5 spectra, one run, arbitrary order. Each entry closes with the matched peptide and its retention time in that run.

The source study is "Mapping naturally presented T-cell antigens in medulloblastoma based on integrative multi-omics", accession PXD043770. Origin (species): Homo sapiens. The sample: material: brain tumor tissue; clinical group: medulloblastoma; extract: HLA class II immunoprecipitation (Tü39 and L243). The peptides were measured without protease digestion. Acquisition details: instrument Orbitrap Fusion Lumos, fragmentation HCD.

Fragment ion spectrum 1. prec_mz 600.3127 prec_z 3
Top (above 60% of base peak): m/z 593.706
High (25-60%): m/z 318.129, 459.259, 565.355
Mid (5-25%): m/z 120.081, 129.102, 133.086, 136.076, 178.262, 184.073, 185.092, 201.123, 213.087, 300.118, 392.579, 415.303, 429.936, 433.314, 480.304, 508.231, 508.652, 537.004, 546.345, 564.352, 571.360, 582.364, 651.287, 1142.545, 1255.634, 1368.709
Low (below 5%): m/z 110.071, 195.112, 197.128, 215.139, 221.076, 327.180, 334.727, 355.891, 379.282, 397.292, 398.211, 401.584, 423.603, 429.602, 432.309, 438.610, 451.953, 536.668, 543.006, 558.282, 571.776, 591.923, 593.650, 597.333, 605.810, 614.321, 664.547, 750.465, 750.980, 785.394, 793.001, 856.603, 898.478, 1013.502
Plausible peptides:
1) TNGVIHYIDELLIPDS 0.99
Peaks accounted for:
110.071 → immonium H
136.076 → immonium Y
221.076 → y2
300.118 → y3-18
318.129 → y3
571.776 → b10^2
785.394 → b7
898.478 → b8
1013.502 → b9
1142.545 → b10
1255.634 → b11
1368.709 → b12
Eluted at 92.7 min

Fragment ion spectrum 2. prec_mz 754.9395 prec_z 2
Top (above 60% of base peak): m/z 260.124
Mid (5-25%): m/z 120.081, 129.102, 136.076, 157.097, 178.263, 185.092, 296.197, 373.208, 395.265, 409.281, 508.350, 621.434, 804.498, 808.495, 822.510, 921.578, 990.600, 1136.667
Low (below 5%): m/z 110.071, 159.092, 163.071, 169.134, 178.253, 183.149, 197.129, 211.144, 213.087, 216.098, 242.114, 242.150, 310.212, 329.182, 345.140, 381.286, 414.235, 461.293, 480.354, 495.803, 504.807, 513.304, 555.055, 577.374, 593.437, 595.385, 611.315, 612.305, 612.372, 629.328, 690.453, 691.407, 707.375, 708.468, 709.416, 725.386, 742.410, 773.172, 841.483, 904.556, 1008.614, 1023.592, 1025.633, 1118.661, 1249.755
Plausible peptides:
1) LPVVVISNVSQLPSG 0.99
Peaks accounted for:
157.097 → internal PS-28
163.071 → y2
169.134 → internal PV-28
183.149 → a2
185.092 → internal PS
197.129 → internal PV
211.144 → b2
216.098 → internal SQ
242.114 → y3-18
242.150 → internal QL
260.124 → y3
296.197 → internal PVV
310.212 → b3
329.182 → internal SQL
373.208 → y4
381.286 → a4
395.265 → internal PVVV
409.281 → b4
414.235 → internal VISN
480.354 → a5
508.350 → b5
593.437 → a6
595.385 → internal PVVVIS
621.434 → b6
690.453 → b7-18
708.468 → b7
804.498 → b8-18
822.510 → b8
904.556 → b9-17
921.578 → b9
990.600 → b10-18
1008.614 → b10
1118.661 → b11-18
1136.667 → b11
1249.755 → b12
Eluted at 79.6 min

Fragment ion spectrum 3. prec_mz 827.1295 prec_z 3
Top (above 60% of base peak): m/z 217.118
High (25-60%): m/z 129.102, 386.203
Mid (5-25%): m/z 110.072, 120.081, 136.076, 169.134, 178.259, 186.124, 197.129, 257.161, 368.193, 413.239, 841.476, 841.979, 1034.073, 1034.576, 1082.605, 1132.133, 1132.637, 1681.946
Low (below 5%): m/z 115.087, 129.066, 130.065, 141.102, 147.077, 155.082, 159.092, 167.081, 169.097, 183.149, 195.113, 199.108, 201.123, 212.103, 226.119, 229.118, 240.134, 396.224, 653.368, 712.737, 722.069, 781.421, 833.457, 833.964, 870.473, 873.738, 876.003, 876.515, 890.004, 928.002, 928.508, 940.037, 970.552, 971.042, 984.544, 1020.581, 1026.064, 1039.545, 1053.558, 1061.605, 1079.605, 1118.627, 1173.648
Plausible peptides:
1) AGKEPGLQIWRVEKFDLVPVPT 0.99
Peaks accounted for:
120.081 → b3-18^2
129.066 → b2
155.082 → internal PG
159.092 → immonium W
169.134 → internal VP-28
186.124 → internal GK
197.129 → internal VP
199.108 → y2-18
201.123 → internal VE-28
217.118 → y2
229.118 → internal VE
240.134 → b3-17
257.161 → b3
368.193 → b4-18
386.203 → b4
396.224 → internal PGLQ
413.239 → y4
653.368 → b7
781.421 → b8
841.476 → y14-17^2
841.979 → y14-17^2+i
928.002 → b16^2
928.508 → b16^2+i
970.552 → y16^2
984.544 → b17^2
1034.073 → b18^2
1034.576 → b18^2+i
1082.605 → b19^2
1132.133 → b20^2
1132.637 → b20^2+i
1681.946 → y14-17
Eluted at 75.6 min

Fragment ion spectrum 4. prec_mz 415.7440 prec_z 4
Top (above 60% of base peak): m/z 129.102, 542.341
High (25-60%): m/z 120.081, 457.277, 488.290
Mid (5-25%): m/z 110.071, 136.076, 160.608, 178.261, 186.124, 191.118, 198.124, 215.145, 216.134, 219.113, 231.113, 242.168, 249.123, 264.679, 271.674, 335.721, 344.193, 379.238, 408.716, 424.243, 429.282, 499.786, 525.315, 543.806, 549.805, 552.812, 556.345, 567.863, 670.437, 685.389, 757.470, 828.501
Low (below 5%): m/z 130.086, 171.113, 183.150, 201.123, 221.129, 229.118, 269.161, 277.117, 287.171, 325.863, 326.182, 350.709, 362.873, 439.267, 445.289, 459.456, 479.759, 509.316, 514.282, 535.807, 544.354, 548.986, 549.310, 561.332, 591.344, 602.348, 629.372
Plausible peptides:
1) TGKGIVEFASKPAARK 0.99
Peaks accounted for:
120.081 → immonium F
129.102 → y1-18
130.086 → y1-17
171.113 → internal GI
186.124 → internal GK
191.118 → internal FA-28
198.124 → internal SK-18
201.123 → internal VE-28
216.134 → internal SK
219.113 → internal FA
229.118 → internal VE
249.123 → internal EF-28
269.161 → b3-18
271.674 → y5^2
277.117 → internal EF
287.171 → b3
325.863 → y9^3
326.182 → b4-18
335.721 → y6^2
344.193 → b4
379.238 → y7^2
429.282 → a5
439.267 → b5-18
445.289 → y4
457.277 → b5
488.290 → y9^2
525.315 → y5-17
542.341 → y5
543.806 → y10-18^2
552.812 → y10^2
556.345 → b6
602.348 → y11^2
670.437 → y6
685.389 → b7
757.470 → y7
828.501 → y8
Eluted at 26.7 min

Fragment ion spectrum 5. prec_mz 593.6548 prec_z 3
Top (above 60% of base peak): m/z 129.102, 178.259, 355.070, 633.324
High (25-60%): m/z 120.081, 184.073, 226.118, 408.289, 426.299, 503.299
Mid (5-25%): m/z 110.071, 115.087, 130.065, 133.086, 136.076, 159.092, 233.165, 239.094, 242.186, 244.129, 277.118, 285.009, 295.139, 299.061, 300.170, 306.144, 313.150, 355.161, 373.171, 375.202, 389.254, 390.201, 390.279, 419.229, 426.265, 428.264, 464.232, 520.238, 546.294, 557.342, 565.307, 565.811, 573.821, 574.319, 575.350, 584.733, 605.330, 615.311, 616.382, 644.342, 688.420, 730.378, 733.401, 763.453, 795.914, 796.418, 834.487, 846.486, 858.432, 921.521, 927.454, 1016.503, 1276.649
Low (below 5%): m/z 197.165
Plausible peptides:
1) DKEFLPQSAFLKWLG 0.99
Peaks accounted for:
120.081 → immonium F
159.092 → immonium W
226.118 → b2-18
244.129 → b2
295.139 → internal PQS-18
306.144 → internal SAF
313.150 → internal PQS
355.161 → b3-18
373.171 → b3
375.202 → y3
389.254 → internal FLK
390.201 → internal EFL
419.229 → internal SAFL
428.264 → internal LKW
464.232 → b8-18^2
503.299 → y4
520.238 → b4
565.307 → y10-17^2
565.811 → y10-17^2+i
573.821 → y10^2
574.319 → y10^2+i
605.330 → a5
615.311 → b5-18
616.382 → y5
633.324 → b5
644.342 → internal PQSAFL
730.378 → b6
763.453 → y6
795.914 → b13^2
796.418 → b13^2+i
834.487 → y7
858.432 → b7
921.521 → y8
927.454 → b8-18
1016.503 → b9
1276.649 → b11
Eluted at 86.6 min